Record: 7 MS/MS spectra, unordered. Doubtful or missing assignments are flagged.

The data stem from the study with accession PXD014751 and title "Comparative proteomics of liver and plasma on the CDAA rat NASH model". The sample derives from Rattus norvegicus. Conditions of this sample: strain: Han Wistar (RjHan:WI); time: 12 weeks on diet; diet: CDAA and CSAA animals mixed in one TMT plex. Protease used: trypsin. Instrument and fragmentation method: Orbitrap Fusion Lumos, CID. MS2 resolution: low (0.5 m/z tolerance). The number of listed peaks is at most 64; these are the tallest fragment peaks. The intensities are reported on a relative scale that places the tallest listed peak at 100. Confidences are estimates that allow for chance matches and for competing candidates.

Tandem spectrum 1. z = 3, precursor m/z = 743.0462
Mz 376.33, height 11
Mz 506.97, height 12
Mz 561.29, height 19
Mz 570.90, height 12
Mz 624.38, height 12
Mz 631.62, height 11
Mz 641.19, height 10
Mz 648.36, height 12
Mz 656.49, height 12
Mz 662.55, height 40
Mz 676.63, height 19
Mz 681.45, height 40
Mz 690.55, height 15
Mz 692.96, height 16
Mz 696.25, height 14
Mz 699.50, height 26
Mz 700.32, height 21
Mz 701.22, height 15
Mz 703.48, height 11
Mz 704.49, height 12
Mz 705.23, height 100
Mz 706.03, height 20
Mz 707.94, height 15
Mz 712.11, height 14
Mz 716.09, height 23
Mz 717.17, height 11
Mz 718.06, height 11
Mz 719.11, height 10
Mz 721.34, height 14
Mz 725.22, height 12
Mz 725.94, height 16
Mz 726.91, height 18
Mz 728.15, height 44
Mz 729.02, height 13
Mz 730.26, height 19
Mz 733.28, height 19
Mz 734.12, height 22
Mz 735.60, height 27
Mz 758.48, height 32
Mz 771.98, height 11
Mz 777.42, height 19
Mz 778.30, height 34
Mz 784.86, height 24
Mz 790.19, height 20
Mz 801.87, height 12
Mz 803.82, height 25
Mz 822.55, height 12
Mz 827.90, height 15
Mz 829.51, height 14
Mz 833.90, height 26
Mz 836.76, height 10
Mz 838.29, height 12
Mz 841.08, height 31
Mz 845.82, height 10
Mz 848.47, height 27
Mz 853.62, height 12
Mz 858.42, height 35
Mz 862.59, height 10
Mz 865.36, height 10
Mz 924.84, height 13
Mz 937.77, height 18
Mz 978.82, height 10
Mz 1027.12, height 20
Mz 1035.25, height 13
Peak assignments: [(561.29, "y(4)"), (777.42, "y(6)"), (848.47, "y(7)"), (662.55, "y(11) 2+"), (705.23, "b(5)"), (690.55, "b(11) 2+"), (725.94, "b(12) 2+"), (833.90, "b(14) 2+"), (1027.12, "b(17) 2+"), (681.45, "b(11)-H2O 2+"), (648.36, "y(5) or b(4)"), (706.03, "b(5) isotope")]
Match: [+229.1629]-IM[+15.9949]SAGPTFETVAESC[+57.0215]LLR (moderate)

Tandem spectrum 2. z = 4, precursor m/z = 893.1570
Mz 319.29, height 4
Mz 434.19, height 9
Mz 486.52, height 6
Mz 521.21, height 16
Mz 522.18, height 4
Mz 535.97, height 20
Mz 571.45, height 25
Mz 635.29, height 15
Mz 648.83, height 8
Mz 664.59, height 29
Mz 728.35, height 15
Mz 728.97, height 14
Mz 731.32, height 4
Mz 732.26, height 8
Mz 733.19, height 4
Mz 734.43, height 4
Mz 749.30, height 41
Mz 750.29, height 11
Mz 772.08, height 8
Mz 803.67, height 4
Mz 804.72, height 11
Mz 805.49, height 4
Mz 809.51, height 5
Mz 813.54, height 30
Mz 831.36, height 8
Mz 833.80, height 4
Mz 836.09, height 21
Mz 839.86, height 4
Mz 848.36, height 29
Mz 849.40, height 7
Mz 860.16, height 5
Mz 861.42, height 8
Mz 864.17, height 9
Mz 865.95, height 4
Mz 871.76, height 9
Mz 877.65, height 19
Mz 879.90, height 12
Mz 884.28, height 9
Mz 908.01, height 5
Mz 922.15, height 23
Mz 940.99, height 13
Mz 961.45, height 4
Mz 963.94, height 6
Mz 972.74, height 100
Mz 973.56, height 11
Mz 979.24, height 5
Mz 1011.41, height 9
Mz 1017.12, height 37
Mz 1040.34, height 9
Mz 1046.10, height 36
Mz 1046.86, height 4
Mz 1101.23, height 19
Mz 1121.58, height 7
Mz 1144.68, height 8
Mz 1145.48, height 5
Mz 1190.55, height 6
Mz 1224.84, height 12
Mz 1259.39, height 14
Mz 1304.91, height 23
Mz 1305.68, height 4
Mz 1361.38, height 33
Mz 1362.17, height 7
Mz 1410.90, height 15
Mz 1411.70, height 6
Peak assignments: [(319.29, "y(3)"), (434.19, "y(4)"), (521.21, "y(5)"), (635.29, "y(6)"), (749.30, "y(7)"), (848.36, "y(8)"), (961.45, "y(9)"), (813.54, "y(14) 2+"), (864.17, "y(15) 2+"), (486.52, "b(7) 2+"), (535.97, "b(8) 2+"), (571.45, "b(9) 2+"), (664.59, "b(10) 2+"), (772.08, "b(12) 2+"), (836.09, "b(13) 2+"), (922.15, "b(15) 2+"), (972.74, "b(16) 2+"), (1101.23, "b(18) 2+"), (1144.68, "b(19) 2+"), (1224.84, "b(20) 2+"), (1304.91, "b(21) 2+"), (1361.38, "b(22) 2+"), (1410.90, "b(23) 2+"), (731.32, "y(7)-H2O"), (732.26, "y(7)-NH3"), (831.36, "y(8)-NH3"), (940.99, "y(17)-H2O 2+"), (728.35, "b(11) 2+ or a(5)"), (522.18, "y(5) isotope"), (733.19, "y(7)-NH3 isotope"), (750.29, "y(7) isotope"), (849.40, "y(8) isotope")]
Match: [+229.1629]-RGVDVSQVAWQSQGDTPC[+57.0215]SC[+57.0215]C[+57.0215]IVNNSN[+0.9840]GSR with an M+1 precursor (high)
Formula: C140[13C]4H231N46[15N]O53S3; From protein: Ketohexokinase (Khk, Q02974); Location: 79-108

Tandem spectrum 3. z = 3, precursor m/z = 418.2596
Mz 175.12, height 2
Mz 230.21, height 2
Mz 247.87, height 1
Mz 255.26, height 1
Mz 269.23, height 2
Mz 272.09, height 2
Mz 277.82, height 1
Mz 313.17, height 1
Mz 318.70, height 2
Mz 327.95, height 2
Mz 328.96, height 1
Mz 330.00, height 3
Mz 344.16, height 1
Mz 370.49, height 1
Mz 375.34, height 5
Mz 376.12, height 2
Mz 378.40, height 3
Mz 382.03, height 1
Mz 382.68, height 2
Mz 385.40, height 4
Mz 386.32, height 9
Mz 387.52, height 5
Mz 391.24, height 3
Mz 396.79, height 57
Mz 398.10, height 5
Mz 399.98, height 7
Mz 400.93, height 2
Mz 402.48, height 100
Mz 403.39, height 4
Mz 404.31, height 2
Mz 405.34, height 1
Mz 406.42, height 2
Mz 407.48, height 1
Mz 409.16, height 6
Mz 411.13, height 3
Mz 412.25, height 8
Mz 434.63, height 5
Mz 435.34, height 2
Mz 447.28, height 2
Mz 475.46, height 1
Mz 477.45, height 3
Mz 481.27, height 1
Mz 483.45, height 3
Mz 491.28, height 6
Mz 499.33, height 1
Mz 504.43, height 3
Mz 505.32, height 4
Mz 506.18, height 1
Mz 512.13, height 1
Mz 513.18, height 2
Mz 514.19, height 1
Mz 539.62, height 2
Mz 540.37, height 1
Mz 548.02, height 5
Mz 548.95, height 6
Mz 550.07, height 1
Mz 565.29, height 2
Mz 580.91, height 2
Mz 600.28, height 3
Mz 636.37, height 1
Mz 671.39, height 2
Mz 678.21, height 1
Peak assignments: [(385.40, "y(3)"), (600.28, "y(5)"), (386.32, "b(1)"), (483.45, "b(2)"), (412.25, "prec-H2O 3+")]
Match: [+229.1629]-RPVASQLPR (high)
Formula: C52[13C]4H98N17[15N]O14; Precursor error: -3.6 ppm; Cleavage: one end was not made by the enzyme

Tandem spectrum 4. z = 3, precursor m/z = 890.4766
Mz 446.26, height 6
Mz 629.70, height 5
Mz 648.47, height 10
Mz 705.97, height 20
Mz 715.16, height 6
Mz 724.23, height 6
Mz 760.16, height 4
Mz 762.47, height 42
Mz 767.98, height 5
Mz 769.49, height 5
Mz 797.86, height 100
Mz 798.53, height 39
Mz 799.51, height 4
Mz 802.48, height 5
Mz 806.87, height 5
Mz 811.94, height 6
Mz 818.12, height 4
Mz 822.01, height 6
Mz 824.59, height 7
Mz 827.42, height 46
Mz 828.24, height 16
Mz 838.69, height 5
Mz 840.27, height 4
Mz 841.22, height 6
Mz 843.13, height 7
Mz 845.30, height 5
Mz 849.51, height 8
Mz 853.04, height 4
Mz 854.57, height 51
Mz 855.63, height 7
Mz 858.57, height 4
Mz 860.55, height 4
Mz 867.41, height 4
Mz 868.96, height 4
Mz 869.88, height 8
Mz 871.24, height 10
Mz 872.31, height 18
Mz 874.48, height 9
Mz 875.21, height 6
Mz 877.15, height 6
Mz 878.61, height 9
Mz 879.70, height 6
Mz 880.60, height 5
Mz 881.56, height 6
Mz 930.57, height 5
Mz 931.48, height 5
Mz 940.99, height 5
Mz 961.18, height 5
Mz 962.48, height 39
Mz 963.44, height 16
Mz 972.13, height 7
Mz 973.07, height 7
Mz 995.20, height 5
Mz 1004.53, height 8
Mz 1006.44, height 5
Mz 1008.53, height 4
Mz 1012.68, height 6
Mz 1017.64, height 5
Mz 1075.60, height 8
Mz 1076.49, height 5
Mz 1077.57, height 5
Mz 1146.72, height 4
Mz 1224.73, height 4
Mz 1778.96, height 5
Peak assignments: [(446.26, "y(6) 2+"), (962.48, "y(7)"), (1075.60, "y(8)"), (1146.72, "y(9)"), (930.57, "b(8)"), (1224.73, "b(10)"), (648.47, "b(11) 2+"), (705.97, "b(12) 2+"), (762.47, "b(13) 2+"), (797.86, "b(14) 2+"), (854.57, "b(15) 2+"), (1778.96, "b(16)"), (874.48, "y(6)-NH3"), (963.44, "y(7) isotope"), (1076.49, "y(8) isotope")]
Match: [+229.1629]-LAASASAEFFADIALAPM[+15.9949]EAAK[+229.1629] (high)
Formula: C115[13C]8H195N25[15N]2O36S; Precursor error: -4.0 ppm; From protein: Solute carrier family 25 member 3 (Slc25a3, P16036); Location: 160-181; Cleavage: one end was not made by the enzyme

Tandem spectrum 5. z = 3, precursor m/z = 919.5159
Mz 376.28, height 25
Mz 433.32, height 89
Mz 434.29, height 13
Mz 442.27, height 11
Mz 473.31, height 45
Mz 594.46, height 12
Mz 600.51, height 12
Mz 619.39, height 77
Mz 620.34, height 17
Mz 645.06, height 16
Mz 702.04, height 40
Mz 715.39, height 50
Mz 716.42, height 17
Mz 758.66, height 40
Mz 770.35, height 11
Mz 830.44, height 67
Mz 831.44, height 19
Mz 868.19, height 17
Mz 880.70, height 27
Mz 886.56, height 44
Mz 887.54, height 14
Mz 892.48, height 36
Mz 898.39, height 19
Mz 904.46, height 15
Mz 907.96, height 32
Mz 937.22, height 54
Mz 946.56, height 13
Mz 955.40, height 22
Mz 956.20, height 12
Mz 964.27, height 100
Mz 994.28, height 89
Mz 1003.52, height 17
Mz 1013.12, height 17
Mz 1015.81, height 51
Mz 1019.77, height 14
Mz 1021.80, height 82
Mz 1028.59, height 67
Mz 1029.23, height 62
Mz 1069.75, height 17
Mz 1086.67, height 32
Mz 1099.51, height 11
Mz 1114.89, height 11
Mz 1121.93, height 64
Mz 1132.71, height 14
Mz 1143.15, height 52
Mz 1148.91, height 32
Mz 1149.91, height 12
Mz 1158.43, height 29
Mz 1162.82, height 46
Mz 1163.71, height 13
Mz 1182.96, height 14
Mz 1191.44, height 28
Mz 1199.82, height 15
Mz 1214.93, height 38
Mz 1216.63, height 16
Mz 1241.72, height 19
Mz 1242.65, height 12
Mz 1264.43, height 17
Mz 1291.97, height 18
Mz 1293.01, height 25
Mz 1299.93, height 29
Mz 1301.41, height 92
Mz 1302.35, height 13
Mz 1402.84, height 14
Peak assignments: [(376.28, "y(1)"), (433.32, "y(2)"), (619.39, "y(3)"), (770.35, "y(4)"), (1241.72, "y(6)"), (964.27, "y(10) 2+"), (1021.80, "y(11) 2+"), (1114.89, "y(13) 2+"), (1158.43, "y(14) 2+"), (1214.93, "y(15) 2+"), (442.27, "b(2)"), (600.51, "b(4)"), (715.39, "b(5)"), (830.44, "b(6)"), (594.46, "b(7) 2+"), (645.06, "b(8) 2+"), (1402.84, "b(9)"), (702.04, "b(9) 2+"), (758.66, "b(10) 2+"), (937.22, "b(11) 2+"), (994.28, "b(12) 2+"), (1069.75, "b(13) 2+"), (1162.82, "b(14) 2+"), (1191.44, "b(15) 2+"), (434.29, "y(2) isotope"), (620.34, "y(3) isotope"), (716.42, "b(5) isotope"), (831.44, "b(6) isotope"), (1242.65, "y(6) isotope")]
Match: [+229.1629]-VLSADDK[+229.1629]TNIK[+229.1629]NC[+47.9847]WGK[+229.1629] (high)
Formula: C109[13C]16H206N26[15N]4O36S; Precursor error: -3.3 ppm

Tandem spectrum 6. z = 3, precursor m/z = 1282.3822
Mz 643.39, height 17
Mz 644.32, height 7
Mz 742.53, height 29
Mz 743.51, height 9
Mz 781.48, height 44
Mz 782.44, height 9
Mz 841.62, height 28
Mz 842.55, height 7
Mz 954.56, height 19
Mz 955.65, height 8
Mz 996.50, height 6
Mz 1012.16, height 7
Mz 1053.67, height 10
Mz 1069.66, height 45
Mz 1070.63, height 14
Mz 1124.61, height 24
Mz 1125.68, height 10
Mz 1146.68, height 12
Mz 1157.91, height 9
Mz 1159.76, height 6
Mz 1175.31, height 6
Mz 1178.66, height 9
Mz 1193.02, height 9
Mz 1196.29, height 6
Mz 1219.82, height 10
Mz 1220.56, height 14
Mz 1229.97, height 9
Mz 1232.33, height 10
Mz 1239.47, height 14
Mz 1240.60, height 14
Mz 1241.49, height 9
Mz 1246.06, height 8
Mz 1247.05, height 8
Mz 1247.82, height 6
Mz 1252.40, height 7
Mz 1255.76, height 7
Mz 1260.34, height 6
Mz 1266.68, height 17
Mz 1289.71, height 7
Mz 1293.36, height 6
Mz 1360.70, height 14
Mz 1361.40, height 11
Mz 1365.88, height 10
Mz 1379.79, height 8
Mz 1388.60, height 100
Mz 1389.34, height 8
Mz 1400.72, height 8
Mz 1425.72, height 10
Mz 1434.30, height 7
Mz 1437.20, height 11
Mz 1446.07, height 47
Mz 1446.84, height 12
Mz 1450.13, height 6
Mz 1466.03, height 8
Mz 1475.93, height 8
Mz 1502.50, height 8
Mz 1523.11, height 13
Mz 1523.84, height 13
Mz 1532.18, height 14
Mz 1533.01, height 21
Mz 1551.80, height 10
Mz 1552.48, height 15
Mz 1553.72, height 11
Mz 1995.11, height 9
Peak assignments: [(781.48, "y(7)"), (1124.61, "y(10)"), (1239.47, "y(11)"), (1266.68, "y(21) 2+"), (1388.60, "y(24) 2+"), (1446.07, "y(25) 2+"), (1502.50, "y(26) 2+"), (1551.80, "y(27) 2+"), (643.39, "b(5)"), (742.53, "b(6)"), (841.62, "b(7)"), (954.56, "b(8)"), (1069.66, "b(9)"), (1360.70, "b(23) 2+"), (1425.72, "b(24) 2+"), (1475.93, "b(25) 2+"), (1532.18, "b(26) 2+"), (1365.88, "b(13)-H2O"), (644.32, "b(5) isotope"), (743.51, "b(6) isotope"), (782.44, "y(7) isotope"), (842.55, "b(7) isotope"), (955.65, "b(8) isotope"), (1070.63, "b(9) isotope"), (1125.68, "y(10) isotope")]
Match: [+229.1629]-GITAAVVIN[+0.9840]GSVAAVGNTVC[+57.0215]YK[+229.1629]DETIPPVSLLR with an M+1 precursor (high)
Formula: C165[13C]8H289N41[15N]2O52S; From protein: Acyl-coenzyme A thioesterase 2, mitochondrial (Acot2, O55171); Location: 288-320

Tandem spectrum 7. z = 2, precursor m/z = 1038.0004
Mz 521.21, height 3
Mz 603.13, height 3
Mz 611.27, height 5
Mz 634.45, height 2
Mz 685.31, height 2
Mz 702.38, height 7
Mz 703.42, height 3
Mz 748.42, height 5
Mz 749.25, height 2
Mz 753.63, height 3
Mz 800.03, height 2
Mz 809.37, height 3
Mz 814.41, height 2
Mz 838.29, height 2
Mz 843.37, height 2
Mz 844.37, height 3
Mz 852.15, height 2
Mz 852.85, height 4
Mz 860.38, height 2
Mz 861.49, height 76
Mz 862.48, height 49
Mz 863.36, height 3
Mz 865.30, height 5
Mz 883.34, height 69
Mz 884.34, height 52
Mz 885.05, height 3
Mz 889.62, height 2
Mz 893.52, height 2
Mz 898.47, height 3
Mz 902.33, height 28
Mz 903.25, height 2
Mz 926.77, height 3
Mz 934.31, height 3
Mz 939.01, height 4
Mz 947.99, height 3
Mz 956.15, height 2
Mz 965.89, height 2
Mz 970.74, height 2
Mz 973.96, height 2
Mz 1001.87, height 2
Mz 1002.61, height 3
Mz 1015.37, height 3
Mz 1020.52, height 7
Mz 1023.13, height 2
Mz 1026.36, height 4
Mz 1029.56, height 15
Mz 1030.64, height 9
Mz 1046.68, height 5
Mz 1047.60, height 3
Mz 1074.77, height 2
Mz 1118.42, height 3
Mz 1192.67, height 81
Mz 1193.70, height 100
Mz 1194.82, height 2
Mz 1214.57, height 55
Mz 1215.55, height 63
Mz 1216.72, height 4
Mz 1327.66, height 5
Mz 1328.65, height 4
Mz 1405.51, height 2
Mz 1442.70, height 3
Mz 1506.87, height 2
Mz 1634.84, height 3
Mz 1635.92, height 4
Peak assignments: [(883.34, "y(7)"), (1214.57, "y(10)"), (1327.66, "y(11)"), (521.21, "b(2)"), (634.45, "b(3)"), (748.42, "b(4)"), (861.49, "b(5)"), (1029.56, "b(7)"), (1192.67, "b(8)"), (1634.84, "b(12)"), (865.30, "y(7)-H2O"), (749.25, "b(4) isotope"), (862.48, "b(5) isotope"), (1030.64, "b(7) isotope"), (1328.65, "y(11) isotope")]
Match: [+229.1629]-YQLNLPAYPDTEC[+57.0215]VY (very high)
Formula: C92[13C]4H140N19[15N]O29S; Precursor error: -2.8 ppm; Cleavage: one end was not made by the enzyme